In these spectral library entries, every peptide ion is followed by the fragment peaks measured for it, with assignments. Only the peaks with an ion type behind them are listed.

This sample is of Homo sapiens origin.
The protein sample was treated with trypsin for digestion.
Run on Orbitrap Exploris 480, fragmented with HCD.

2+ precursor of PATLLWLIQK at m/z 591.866
peak 141.103 / 100 <a2>
peak 169.098 / 95 <b2>
peak 270.146 / 64 <b3>
peak 687.425 / 50 <y5>
peak 1014.643 / 48 <y8>
peak 258.146 / 46 <y2-NH3>
peak 388.256 / 44 <y3>
peak 300.173 / 43 <LW internal>
peak 147.113 / 42 <y1>
peak 413.257 / 40 <LLW internal>
peak 129.103 / 39 <y1-H2O>
peak 257.162 / 37 <y2-H2O>
peak 252.135 / 35 <b3-H2O>
peak 501.337 / 33 <y4>
peak 800.500 / 30 <y6>
peak 275.172 / 28 <y2>
peak 159.092 / 26 <Imm-W>
peak 130.087 / 26 <y1-NH3>
peak 526.342 / 25 <LLWL internal>
peak 365.222 / 25 <b4-H2O>
peak 496.303 / 20 <b5>
peak 215.140 / 18 <TL internal>
P(correct): 0.99

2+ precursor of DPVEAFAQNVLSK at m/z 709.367
peak 120.081 / 100 <Imm-F>
peak 977.551 / 50 <y9>
peak 312.155 / 31 <b3>
peak 129.103 / 31 <y1-H2O>
peak 201.124 / 29 <LS internal>
peak 441.197 / 27 <b4>
peak 185.093 / 27 <a2>
peak 213.088 / 25 <b2>
peak 347.230 / 24 <y3>
peak 906.510 / 22 <y8>
peak 234.147 / 19 <y2>
peak 759.431 / 18 <y7>
peak 512.228 / 16 <b5>
P(correct): 0.99

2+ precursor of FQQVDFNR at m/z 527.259
peak 120.081 / 100 <Imm-F>
peak 778.386 / 51 <y6>
peak 436.231 / 29 <y3>
peak 650.325 / 24 <y5>
peak 551.258 / 22 <y4>
peak 889.420 / 16 <y7-NH3>
peak 259.108 / 14 <b2-NH3>
peak 276.136 / 14 <b2>
peak 761.361 / 14 <y6-NH3>
peak 444.720 / 10 <y7-H2O 2+>
peak 175.120 / 10 <y1>
peak 906.437 / 6 <y7>
P(correct): 0.99